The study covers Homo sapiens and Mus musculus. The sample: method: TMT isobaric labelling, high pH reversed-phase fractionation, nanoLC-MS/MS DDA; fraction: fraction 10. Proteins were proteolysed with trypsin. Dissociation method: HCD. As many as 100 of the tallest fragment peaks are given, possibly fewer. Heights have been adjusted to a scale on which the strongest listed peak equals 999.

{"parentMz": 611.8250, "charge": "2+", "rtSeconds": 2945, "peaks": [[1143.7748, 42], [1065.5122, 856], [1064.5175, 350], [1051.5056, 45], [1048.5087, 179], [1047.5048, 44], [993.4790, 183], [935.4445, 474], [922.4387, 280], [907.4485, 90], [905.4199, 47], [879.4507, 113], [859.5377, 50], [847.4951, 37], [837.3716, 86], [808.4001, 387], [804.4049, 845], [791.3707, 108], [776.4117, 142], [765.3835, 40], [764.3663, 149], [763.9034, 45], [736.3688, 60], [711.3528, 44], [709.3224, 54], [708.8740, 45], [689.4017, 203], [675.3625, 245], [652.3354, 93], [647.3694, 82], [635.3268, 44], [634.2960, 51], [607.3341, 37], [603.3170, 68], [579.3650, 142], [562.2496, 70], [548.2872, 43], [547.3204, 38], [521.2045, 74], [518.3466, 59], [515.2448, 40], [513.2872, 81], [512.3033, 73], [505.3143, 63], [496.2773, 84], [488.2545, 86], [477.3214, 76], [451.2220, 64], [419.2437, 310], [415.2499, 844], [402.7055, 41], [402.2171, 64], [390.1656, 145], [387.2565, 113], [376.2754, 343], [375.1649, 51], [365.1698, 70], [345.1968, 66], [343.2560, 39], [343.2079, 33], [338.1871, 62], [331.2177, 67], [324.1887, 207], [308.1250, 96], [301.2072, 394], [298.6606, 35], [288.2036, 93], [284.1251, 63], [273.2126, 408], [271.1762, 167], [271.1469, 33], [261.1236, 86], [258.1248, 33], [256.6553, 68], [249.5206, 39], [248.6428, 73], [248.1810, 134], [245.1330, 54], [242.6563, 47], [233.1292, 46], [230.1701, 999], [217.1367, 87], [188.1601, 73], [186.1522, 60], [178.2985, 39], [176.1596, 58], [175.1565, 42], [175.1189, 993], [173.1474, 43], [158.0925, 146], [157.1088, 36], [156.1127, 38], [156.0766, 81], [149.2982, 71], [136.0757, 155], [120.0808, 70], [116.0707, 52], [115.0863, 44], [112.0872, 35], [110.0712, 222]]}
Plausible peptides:
1. (tmt)-ANPYEMIR, probability 99%
Calculated monoisotopic mass: 1221.6379 Da
Matched intensity: 58%
Backbone bonds with an ion: 7 of 7
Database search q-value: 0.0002
Interpreted peaks:
y(1) 175.12
y(2) 288.20
y(3) 419.24
y(4) 548.29
y(5) 711.35
y(6) 808.40
y(7) 922.44
b(1) 301.21
b(2) 415.25
b(3) 512.30
b(4) 675.36
b(5) 804.40
b(6) 935.44
y(1)-H2O 157.11
y(1)-NH3 158.09
y(2)-NH3 271.18
y(3)-NH3 402.22
y(6)-NH3 791.37
y(7)-NH3 905.42
a(1) 273.21
a(2) 387.26
a(4) 647.37
a(5) 776.41
a(6) 907.45
parent-NH3²⁺ 603.32
int. MI-CO 217.14
int. PY-CO 233.13
int. MI 245.13
int. PY 261.12
int. NPY 375.16
int. PYE 390.17
int. PYEM 521.20
R-NH3 immonium 112.09
Y immonium 136.08
intact tag 230.17